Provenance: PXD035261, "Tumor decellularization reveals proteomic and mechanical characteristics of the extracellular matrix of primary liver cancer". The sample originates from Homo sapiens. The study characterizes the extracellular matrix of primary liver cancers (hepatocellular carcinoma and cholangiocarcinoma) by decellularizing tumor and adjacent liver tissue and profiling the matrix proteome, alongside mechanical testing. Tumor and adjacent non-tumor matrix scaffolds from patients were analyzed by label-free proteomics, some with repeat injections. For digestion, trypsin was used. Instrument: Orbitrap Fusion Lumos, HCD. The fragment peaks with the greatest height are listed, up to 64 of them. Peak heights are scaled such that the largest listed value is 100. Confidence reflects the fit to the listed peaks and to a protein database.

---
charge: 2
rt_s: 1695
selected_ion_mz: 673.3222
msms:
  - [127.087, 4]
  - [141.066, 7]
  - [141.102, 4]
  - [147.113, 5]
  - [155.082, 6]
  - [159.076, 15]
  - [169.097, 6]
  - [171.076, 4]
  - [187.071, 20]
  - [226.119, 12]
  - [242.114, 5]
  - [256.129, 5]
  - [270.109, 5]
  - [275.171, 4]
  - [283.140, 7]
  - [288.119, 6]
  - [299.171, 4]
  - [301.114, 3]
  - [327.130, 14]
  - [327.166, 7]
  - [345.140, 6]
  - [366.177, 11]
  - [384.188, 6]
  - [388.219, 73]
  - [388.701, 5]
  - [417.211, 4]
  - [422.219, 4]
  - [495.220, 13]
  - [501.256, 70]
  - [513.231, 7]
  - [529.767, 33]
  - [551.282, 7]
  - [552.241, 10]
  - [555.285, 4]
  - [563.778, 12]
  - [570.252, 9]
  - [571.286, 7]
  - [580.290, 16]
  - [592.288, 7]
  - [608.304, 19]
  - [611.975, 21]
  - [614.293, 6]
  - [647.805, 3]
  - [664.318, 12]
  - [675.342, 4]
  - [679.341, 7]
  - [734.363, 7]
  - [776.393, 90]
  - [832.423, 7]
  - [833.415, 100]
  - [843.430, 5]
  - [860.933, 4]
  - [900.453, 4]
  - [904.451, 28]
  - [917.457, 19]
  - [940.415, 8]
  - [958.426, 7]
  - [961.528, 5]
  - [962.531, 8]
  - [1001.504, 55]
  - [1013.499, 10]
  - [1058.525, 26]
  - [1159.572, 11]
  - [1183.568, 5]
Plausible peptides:
* GETGPAGPAGYP[Oxidation]GAK (90%)
Elemental formula: C58H88N16O21
Backbone bonds with an ion: 12 of 14
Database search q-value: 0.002
From protein: Collagen alpha-1(X) chain (COL10A1, Q03692)
Residues: 362-376
Stretches of unproven order: G1-E2, G13-A14
Annotated peaks: 833.415: y9 | 776.393: y8 | 388.219: y4 | 501.256: y11++ | 1001.504: y11 | 529.767: y12++ | 904.451: y10 | 1058.525: y12 | 187.071: b2 | 608.304: y6 | 580.290: y13++ | 159.076: a2 | 327.130: b4-H2O | 495.220: b6-H2O | 664.318: precursor-H2O++ | 226.119: internal GPA | 1159.572: y13 | 552.241: b7-H2O | 570.252: b7 | 940.415: b11-H2O | 327.166: internal TGPA | 513.231: b6 | 551.282: y5 | 283.140: internal GPAG | 571.286: y13-H2O++ | 679.341: y7 | 958.426: b11 | 169.097: internal PA | 155.082: internal GP | 345.140: b4 | 288.119: b3 | 270.109: b3-H2O | 256.129: internal TGP | 147.113: y1 | 388.701: y8++ | 242.114: internal P[Oxidation]GA | 171.076: internal P[Oxidation]G | 127.087: internal GP-CO | 417.211: y9++ | 141.102: internal PA-CO | 275.171: y3